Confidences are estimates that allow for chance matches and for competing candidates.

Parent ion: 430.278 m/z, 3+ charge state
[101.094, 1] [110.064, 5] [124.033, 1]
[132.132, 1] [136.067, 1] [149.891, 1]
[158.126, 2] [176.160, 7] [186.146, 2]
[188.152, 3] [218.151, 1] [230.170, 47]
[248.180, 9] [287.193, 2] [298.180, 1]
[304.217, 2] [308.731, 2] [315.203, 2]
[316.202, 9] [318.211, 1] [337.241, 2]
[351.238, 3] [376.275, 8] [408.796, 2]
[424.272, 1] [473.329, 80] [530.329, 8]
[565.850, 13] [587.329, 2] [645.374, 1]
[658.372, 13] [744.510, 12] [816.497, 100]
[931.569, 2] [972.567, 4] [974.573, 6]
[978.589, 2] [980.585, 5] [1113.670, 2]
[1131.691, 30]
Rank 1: no reliable match

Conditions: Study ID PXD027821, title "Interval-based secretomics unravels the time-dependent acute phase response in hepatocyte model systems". Organism(s): Homo sapiens. Experimental condition: material: secretome (cell culture supernatant). The peptides result from digestion with trypsin. Measured on Q Exactive.